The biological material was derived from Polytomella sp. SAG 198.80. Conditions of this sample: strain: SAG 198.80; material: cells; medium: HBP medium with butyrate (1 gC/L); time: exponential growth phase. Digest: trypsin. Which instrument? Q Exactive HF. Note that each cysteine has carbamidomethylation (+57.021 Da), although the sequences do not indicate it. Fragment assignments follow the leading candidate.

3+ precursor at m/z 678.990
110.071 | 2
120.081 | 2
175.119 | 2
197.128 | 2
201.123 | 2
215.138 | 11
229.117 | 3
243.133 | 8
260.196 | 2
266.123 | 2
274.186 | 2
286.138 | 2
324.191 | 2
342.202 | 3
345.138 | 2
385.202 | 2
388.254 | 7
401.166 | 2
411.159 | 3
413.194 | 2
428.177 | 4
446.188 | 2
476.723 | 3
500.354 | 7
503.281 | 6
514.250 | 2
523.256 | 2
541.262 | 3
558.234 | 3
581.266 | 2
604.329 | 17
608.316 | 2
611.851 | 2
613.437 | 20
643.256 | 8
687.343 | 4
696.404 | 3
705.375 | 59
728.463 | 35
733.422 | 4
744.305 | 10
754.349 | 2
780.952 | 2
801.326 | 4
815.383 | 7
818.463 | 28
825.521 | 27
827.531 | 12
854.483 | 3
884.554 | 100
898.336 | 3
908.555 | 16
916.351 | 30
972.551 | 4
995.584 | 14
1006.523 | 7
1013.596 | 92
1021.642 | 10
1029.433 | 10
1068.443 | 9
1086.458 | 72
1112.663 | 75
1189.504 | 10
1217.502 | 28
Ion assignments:
ion	m/z
b10	1086.458
y7	705.375
b8	916.351
b11	1217.502
y8	818.463
y6	604.329
b9	1029.433
a11	1189.504
b6	744.305
b10-H2O	1068.443
b5	643.256
y10	1006.523
y4	388.254
y5	503.281
b7	801.326
int(HTGD)	411.159
b8-H2O	898.336
immonium H	110.071
int(GDI)	286.138
y2	260.196
immonium F	120.081
b7++	401.166
int(TDGA)	345.138
Top candidate: DGWFHTGDIGMITTDGALK
Assignment confidence: 0.99
Theoretical neutral mass: 2033.9517 Da
Residues the ladder does not order: D1-H5, G16-A17, L18-K19